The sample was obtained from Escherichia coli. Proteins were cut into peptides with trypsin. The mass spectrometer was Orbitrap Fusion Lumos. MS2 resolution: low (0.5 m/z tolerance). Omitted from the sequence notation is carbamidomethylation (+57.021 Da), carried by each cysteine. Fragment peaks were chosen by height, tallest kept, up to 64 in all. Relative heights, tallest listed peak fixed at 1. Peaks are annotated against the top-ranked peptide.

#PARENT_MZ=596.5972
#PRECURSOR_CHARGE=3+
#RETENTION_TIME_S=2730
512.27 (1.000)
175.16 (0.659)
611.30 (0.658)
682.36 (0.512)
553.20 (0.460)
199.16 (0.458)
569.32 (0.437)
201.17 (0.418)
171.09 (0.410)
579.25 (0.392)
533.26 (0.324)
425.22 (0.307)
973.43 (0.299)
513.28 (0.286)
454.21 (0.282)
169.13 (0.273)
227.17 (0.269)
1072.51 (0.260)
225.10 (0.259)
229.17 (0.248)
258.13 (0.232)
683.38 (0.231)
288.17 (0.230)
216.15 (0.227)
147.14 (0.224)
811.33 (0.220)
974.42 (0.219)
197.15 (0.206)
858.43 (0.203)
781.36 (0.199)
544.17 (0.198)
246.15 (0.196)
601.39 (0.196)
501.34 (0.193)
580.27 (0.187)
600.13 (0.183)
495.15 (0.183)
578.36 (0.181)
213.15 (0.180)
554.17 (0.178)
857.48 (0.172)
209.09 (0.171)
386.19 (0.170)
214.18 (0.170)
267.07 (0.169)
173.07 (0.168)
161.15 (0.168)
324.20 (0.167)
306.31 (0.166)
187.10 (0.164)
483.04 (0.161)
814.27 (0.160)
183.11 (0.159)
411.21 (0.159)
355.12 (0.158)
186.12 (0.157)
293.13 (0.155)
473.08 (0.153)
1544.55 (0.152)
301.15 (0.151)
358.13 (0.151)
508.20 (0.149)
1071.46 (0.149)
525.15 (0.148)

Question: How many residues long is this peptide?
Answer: Its length is 15 residues.

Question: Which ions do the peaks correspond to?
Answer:
y1	175.16
y3++	213.15
y2	288.17
y5++	306.31
y3	425.22
y4	512.27
y4 isotope	513.28
a5	525.15
b5	553.20
b5 isotope	554.17
y5	611.30
y6	682.36
y6 isotope	683.38
y7	811.33
b7	814.27

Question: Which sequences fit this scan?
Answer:
1) NGDEHTCYEAVSHLR | 0.99

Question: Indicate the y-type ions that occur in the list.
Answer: y1, y2, y3, y4, y5, y6 and y7.

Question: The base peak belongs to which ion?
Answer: What appears at m/z 512.27 is y4, namely the last 4 residues (SHLR), charge 1+.

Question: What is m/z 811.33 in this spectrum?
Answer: The ion y7 gives the peak at m/z 811.33; it corresponds to the last 7 residues (EAVSHLR), charge 1+.

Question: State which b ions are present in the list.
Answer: b5 and b7.